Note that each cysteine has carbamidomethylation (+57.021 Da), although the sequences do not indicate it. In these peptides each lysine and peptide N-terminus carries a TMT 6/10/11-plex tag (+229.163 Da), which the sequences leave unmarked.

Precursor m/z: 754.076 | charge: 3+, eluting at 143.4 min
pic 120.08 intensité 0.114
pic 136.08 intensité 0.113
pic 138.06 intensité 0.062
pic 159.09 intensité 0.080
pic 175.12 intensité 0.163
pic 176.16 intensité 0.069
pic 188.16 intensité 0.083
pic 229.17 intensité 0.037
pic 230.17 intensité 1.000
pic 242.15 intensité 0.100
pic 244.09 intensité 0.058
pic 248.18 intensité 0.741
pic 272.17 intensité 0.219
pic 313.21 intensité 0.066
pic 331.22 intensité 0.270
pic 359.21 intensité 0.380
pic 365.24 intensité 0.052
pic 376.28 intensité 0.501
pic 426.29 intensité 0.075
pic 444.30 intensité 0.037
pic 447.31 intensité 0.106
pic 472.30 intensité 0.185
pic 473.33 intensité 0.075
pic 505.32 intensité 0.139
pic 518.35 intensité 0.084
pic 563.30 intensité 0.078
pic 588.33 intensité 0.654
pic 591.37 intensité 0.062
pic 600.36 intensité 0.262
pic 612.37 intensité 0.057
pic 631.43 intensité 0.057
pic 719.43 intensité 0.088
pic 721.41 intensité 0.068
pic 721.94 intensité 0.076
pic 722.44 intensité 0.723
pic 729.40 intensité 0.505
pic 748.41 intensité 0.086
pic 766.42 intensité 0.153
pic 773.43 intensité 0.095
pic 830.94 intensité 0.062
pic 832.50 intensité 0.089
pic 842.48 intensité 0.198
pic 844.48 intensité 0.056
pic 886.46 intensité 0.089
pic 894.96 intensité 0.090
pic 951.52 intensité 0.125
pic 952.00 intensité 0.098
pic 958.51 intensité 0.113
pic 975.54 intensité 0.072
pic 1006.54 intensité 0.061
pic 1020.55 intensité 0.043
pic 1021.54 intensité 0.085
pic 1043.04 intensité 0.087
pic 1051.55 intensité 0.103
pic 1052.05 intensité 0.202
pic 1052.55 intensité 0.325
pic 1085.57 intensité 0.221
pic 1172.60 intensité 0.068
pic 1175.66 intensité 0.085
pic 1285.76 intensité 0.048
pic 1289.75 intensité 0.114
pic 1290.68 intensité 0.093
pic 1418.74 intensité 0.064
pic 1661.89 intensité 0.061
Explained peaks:
- y1, 376.28
- y2, 505.32
- y3++, 331.22
- y6, 975.54
- y8, 1175.66
- y8++, 588.33
- y9, 1290.68
- y10, 1418.74
- y11++, 766.42
- y12++, 830.94
- y13++, 894.96
- y14++, 951.52
- b1, 359.21
- b2, 472.30
- b3, 600.36
- b4, 729.40
- b5, 842.48
- b7, 1085.57
- b8, 1172.60
- y4-NH3, 773.43
- y5-NH3, 844.48
- y6-NH3, 958.51
- y13-NH3++, 886.46
- a2, 444.30
- parent-NH3+++, 748.41
- internal LQ, 242.15
- internal QD, 244.09
- tag ion, 230.17
Sequences that fit: {"ELQELQDSLNAEREK": 0.99}
Molecular formula: C90[13C]8H164N24[15N]2O34; Theoretical neutral mass: 2259.2112 Da; Backbone bonds with an ion: 12 of 14; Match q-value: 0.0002; Species: Homo sapiens; Precursor neutral mass: 2259.206 Da; Order not fixed by the main ion series: N10-E12

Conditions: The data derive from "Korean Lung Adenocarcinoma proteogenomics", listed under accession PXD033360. The analysed material came from Homo sapiens. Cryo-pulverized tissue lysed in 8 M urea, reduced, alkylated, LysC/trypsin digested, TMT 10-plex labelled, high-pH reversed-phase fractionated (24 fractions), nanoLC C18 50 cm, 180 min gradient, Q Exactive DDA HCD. Sample conditions: material: lung tissue; clinical group: never-smoker lung adenocarcinoma without EGFR or ALK alteration; extract: tryptic peptides, high-pH reversed-phase fraction, global proteome; fraction: 1. Enzymatic digestion was performed using trypsin. Run on Q Exactive, fragmented with HCD.